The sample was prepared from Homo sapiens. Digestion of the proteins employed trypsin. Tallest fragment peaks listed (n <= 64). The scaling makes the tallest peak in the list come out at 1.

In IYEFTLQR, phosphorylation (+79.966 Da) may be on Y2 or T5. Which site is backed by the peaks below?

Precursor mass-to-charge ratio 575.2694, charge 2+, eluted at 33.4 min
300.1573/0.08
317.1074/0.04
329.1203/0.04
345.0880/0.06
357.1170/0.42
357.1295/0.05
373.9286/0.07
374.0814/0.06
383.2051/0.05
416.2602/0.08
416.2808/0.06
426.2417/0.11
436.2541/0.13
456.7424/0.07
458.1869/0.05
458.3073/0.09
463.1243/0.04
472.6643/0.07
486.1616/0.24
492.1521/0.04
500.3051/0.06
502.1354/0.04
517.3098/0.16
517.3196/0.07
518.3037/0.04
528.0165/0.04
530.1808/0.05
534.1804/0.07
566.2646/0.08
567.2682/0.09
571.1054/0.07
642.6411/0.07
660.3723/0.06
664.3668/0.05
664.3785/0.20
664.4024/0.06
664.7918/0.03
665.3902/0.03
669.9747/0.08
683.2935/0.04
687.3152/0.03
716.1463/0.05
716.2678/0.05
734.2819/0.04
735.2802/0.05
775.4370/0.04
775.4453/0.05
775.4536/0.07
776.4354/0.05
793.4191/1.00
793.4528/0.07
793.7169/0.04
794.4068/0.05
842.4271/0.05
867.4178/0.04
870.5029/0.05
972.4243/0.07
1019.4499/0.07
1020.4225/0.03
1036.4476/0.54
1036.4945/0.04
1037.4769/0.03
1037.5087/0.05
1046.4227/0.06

The residue carrying it is Y2: IY[+79.9663]EFTLQR. Checked against b2+ at 357.1170, b3+ at 486.1616 and y6+ at 793.4191: Y2 fits, no fit for T5.

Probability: 99%
Fragment ions: y3+ 416.2602 | y4+ 517.3098 | y5+ 664.3785 | y6+ 793.4191 | y7+ 1036.4476 | b2+ 357.1170 | b3+ 486.1616 | b5+ 734.2819 | b5-H2O+ 716.2678 | a2+ 329.1203 | precursor-H2O++ 566.2646